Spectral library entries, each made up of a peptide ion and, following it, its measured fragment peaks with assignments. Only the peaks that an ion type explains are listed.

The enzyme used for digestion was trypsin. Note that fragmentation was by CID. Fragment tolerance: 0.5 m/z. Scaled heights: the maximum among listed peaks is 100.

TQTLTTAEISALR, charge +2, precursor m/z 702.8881
313.14 7 b3-H2O+
359.07 10 y3+
426.18 9 b4-H2O+
446.23 23 y4+
527.30 9 b5-H2O+
545.31 9 b5+
559.28 18 y5+
579.45 11 y11-H2O++
628.24 10 b6-H2O+
670.43 9 y6-H2O+
688.22 29 y6+
693.68 100 precursor-H2O++
759.41 19 y7+
828.36 12 b8-H2O+
860.49 23 y8+
861.53 9 y8+ iso1
959.48 9 b9+
961.48 44 y9+
962.47 13 y9+ iso1
1046.57 12 b10+
1074.58 9 y10+
1175.67 37 y11+
1176.66 12 y11+ iso1
Estimated probability: 99%

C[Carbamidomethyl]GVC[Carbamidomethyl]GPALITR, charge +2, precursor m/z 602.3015
276.09 8 y2+
289.09 10 a3+
317.12 43 b3+
389.28 9 y3+
459.06 12 b4-H2O+
477.12 16 b4+
534.17 19 b5+
593.41 100 precursor-H2O++
670.38 26 y6+
671.33 8 y6+ iso1
727.46 50 y7+
728.44 8 y7+ iso1
815.42 11 b8+
887.51 65 y8+
888.49 25 y8+ iso1
928.48 12 b9+
Estimated probability: 99%